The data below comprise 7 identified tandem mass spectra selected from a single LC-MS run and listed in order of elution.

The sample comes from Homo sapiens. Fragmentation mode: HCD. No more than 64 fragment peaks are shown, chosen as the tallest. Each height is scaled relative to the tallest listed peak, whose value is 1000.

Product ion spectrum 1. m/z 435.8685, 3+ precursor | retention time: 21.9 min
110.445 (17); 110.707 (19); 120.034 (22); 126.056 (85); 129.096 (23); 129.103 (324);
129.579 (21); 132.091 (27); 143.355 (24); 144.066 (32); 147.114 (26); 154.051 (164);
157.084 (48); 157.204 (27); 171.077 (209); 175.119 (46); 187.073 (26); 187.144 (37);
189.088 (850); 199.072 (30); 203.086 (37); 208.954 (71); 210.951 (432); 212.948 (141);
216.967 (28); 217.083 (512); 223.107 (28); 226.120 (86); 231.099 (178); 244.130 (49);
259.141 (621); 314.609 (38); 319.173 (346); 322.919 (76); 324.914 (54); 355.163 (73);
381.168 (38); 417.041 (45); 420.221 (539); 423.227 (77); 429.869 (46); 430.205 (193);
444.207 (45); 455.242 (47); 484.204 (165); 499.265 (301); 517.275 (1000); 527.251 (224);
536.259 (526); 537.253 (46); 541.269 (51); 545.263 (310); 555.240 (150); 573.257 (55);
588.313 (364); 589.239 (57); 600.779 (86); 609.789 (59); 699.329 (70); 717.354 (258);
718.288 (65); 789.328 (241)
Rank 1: SEEDKEAPTGSR [0.99]
Annotated peaks:
| m/z | ion |
|---|---|
| 175.119 | y1 |
| 189.088 | a2 |
| 199.072 | b2-18 |
| 217.083 | b2 |
| 244.130 | int(DK) |
| 259.141 | y5^2 |
| 319.173 | y3 |
| 420.221 | y4 |
| 423.227 | y8^2 |
| 429.869 | parent-18^3 |
| 444.207 | int(DKEA) |
| 499.265 | y5-18 |
| 517.275 | y5 |
| 536.259 | y10-18^2 |
| 545.263 | y10^2 |
| 588.313 | y6 |
| 589.239 | b5 |
| 600.779 | y11-18^2 |
| 609.789 | y11^2 |
| 717.354 | y7 |
| 718.288 | b6 |
| 789.328 | b7 |

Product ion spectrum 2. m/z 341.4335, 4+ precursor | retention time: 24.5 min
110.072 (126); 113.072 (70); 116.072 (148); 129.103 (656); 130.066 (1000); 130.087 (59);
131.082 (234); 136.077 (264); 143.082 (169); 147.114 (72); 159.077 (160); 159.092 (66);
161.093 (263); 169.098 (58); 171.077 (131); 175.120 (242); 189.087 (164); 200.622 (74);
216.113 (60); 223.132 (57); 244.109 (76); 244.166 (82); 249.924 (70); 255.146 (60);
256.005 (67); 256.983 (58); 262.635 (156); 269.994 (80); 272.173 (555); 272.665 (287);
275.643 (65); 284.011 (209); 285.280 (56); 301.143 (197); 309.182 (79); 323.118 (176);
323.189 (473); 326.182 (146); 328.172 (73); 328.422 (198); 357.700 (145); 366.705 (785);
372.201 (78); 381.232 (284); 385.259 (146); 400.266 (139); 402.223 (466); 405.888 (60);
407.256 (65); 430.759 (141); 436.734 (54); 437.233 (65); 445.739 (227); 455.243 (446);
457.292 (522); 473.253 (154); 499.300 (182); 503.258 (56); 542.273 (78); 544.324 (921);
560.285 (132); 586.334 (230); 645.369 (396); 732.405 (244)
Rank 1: KGWTSASTSGKPR [0.99]
Annotated peaks:
| m/z | ion |
|---|---|
| 131.082 | int(SA-28) |
| 159.077 | int(SA) |
| 159.092 | imm. W |
| 161.093 | int(TS-28) |
| 169.098 | b2-17 |
| 171.077 | int(TS-18) |
| 175.120 | y1 |
| 189.087 | int(TS) |
| 216.113 | int(GW-28) |
| 244.109 | int(GW) |
| 255.146 | y2-17 |
| 272.173 | y2 |
| 272.665 | y5^2 |
| 323.189 | y6^2 |
| 357.700 | y7-18^2 |
| 366.705 | y7^2 |
| 372.201 | b3 |
| 400.266 | y3 |
| 402.223 | y8^2 |
| 436.734 | y9-18^2 |
| 445.739 | y9^2 |
| 455.243 | b4-18 |
| 457.292 | y4 |
| 473.253 | b4 |
| 542.273 | b5-18 |
| 544.324 | y5 |
| 560.285 | b5 |
| 645.369 | y6 |
| 732.405 | y7 |

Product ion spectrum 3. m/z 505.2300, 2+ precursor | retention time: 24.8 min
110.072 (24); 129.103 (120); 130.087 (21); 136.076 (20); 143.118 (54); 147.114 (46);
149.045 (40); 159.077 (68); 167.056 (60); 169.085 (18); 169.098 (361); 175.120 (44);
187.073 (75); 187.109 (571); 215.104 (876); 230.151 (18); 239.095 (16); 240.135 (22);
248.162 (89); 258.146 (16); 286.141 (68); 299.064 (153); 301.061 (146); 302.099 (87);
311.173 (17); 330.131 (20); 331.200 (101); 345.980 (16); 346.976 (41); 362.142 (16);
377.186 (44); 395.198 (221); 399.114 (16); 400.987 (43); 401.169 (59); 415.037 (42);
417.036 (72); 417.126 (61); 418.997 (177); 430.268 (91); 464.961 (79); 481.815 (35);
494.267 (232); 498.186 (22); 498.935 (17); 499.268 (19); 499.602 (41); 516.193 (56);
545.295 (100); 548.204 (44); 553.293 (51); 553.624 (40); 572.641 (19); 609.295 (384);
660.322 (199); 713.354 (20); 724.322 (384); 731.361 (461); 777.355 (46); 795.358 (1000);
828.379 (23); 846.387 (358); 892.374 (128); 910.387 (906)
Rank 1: VDADDVM[Oxidation]TK [0.99]
Annotated peaks:
| m/z | ion |
|---|---|
| 129.103 | y1-18 |
| 130.087 | y1-17 |
| 147.114 | y1 |
| 159.077 | int(DA-28) |
| 187.073 | int(DA) |
| 187.109 | a2 |
| 215.104 | b2 |
| 230.151 | y2-18 |
| 248.162 | y2 |
| 258.146 | a3 |
| 286.141 | b3 |
| 302.099 | int(DAD) |
| 330.131 | int(DDV) |
| 331.200 | y3-64 |
| 362.142 | int(DVM[Oxidation]) |
| 377.186 | y3-18 |
| 395.198 | y3 |
| 401.169 | b4 |
| 417.126 | int(DADD) |
| 430.268 | y4-64 |
| 494.267 | y4 |
| 498.186 | b5-18 |
| 516.193 | b5 |
| 545.295 | y5-64 |
| 609.295 | y5 |
| 660.322 | y6-64 |
| 724.322 | y6 |
| 731.361 | y7-64 |
| 777.355 | y7-18 |
| 795.358 | y7 |
| 846.387 | y8-64 |
| 892.374 | y8-18 |
| 910.387 | y8 |

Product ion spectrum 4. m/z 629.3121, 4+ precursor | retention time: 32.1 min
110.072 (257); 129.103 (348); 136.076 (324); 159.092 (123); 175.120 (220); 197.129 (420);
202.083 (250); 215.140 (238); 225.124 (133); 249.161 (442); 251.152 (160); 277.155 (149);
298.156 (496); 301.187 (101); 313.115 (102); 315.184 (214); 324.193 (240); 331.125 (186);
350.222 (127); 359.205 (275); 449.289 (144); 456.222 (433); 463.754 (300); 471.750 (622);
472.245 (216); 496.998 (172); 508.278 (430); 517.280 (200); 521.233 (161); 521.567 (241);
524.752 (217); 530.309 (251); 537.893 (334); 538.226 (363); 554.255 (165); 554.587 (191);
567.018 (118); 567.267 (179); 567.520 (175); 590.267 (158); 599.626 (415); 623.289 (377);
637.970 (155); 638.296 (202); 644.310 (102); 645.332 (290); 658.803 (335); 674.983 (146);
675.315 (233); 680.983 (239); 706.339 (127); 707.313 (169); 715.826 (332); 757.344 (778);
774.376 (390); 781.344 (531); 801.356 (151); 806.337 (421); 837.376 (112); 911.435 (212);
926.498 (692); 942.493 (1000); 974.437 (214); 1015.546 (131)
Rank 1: EQLGGKQLVMNHMHHEDQQVR [0.90]
Annotated peaks:
| m/z | ion |
|---|---|
| 110.072 | imm. H |
| 175.120 | y1 |
| 456.222 | y7^2 |
| 521.233 | y12^3 |
| 521.567 | y12^3 isotope |
| 524.752 | y8^2 |
| 530.309 | y4 |
| 554.255 | y13^3 |
| 554.587 | y13^3 isotope |
| 590.267 | y9^2 |
| 645.332 | y5 |
| 658.803 | y10^2 |
| 707.313 | y11-17^2 |
| 715.826 | y11^2 |
| 757.344 | y6-17 |
| 774.376 | y6 |
| 781.344 | y12^2 |
| 911.435 | y7 |

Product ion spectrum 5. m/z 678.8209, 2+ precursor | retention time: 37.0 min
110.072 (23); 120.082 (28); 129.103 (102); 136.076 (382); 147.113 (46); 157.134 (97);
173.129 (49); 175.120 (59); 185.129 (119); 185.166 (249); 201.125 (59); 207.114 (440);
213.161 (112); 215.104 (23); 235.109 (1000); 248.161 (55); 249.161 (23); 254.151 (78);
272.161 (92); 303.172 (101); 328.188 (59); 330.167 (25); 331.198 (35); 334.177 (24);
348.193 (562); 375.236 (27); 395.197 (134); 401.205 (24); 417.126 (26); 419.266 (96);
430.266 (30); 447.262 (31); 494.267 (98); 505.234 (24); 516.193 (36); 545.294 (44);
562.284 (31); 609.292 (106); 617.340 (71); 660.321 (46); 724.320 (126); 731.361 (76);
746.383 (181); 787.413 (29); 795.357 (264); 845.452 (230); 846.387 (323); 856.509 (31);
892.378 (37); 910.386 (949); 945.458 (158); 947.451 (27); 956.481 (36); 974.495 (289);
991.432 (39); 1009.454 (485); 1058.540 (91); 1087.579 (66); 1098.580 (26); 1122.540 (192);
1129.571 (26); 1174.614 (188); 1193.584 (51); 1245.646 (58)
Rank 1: YALVDADDVM[Oxidation]TK [0.99]
Annotated peaks:
| m/z | ion |
|---|---|
| 129.103 | y1-18 |
| 136.076 | imm. Y |
| 147.113 | y1 |
| 157.134 | int(AL-28) |
| 185.129 | int(AL) |
| 185.166 | int(LV-28) |
| 207.114 | a2 |
| 213.161 | int(LV) |
| 215.104 | int(VD) |
| 235.109 | b2 |
| 248.161 | y2 |
| 328.188 | int(LVD) |
| 331.198 | y3-64 |
| 348.193 | b3 |
| 395.197 | y3 |
| 417.126 | int(DADD) |
| 419.266 | a4 |
| 430.266 | y4-64 |
| 447.262 | b4 |
| 494.267 | y4 |
| 505.234 | y9^2 |
| 545.294 | y5-64 |
| 609.292 | y5 |
| 660.321 | y6-64 |
| 724.320 | y6 |
| 731.361 | y7-64 |
| 795.357 | y7 |
| 846.387 | y8-64 |
| 892.378 | y8-18 |
| 910.386 | y8 |
| 945.458 | y9-64 |
| 1009.454 | y9 |
| 1058.540 | y10-64 |
| 1122.540 | y10 |
| 1129.571 | y11-64 |
| 1193.584 | y11 |

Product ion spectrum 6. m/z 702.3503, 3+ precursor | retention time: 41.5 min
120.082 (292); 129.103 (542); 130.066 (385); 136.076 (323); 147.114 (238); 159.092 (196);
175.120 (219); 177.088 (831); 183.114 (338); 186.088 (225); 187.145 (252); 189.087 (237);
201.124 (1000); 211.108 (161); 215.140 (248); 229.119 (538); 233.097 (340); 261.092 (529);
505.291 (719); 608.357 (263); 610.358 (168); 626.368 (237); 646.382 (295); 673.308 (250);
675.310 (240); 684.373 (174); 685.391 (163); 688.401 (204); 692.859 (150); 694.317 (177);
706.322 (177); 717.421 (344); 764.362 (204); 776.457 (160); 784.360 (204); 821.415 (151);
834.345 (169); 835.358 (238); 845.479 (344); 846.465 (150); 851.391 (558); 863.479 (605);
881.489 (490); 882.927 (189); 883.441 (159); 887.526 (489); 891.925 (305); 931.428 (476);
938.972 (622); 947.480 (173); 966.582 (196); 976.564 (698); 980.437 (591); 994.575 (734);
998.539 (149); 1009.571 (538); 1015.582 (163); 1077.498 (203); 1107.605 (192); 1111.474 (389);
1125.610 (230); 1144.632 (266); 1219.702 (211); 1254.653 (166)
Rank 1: EVLQRPASIMESDKGWTSA [0.99]
Annotated peaks:
| m/z | ion |
|---|---|
| 159.092 | imm. W |
| 177.088 | y2 |
| 189.087 | int(TS) |
| 201.124 | a2 |
| 211.108 | b2-18 |
| 229.119 | b2 |
| 233.097 | int(ME-28) |
| 261.092 | int(ME) |
| 608.357 | b5-18 |
| 626.368 | b5 |
| 764.362 | y7 |
| 776.457 | b7-18 |
| 821.415 | b15^2 |
| 851.391 | y8 |
| 863.479 | b8-18 |
| 881.489 | b8 |
| 938.972 | y17^2 |
| 966.582 | a9 |
| 976.564 | b9-18 |
| 980.437 | y9 |
| 994.575 | b9 |
| 1107.605 | b10-18 |
| 1111.474 | y10 |
| 1125.610 | b10 |
| 1254.653 | b11 |

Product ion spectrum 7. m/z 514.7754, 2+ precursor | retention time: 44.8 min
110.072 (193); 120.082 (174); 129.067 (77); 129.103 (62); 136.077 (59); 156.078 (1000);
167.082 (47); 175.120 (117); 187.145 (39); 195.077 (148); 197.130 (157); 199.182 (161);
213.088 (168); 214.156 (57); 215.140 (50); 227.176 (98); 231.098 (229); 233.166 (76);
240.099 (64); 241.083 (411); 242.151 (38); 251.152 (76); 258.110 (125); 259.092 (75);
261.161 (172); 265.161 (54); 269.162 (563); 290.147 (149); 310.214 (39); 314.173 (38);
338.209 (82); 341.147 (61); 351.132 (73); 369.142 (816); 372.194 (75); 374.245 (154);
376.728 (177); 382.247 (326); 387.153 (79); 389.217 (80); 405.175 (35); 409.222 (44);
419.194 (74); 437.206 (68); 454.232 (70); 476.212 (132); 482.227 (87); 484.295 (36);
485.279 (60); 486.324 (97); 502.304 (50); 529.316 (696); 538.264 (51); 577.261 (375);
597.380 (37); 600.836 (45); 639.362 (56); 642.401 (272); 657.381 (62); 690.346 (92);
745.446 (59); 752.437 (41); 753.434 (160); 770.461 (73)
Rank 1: EEQIFLLH [0.99]
Annotated peaks:
| m/z | ion |
|---|---|
| 110.072 | imm. H |
| 120.082 | imm. F |
| 156.078 | y1 |
| 199.182 | int(LL-28) |
| 214.156 | int(QI-28) |
| 227.176 | int(LL) |
| 231.098 | a2 |
| 233.166 | int(IF-28) |
| 240.099 | int(EQ-18) |
| 241.083 | b2-18 |
| 242.151 | int(QI) |
| 251.152 | y2-18 |
| 258.110 | int(EQ) |
| 259.092 | b2 |
| 261.161 | int(IF) |
| 265.161 | y4^2 |
| 269.162 | y2 |
| 369.142 | b3-18 |
| 374.245 | int(IFL) |
| 382.247 | y3 |
| 387.153 | b3 |
| 389.217 | int(QIF) |
| 482.227 | b4-18 |
| 502.304 | int(QIFL) |
| 529.316 | y4 |
| 642.401 | y5 |
| 753.434 | y6-17 |
| 770.461 | y6 |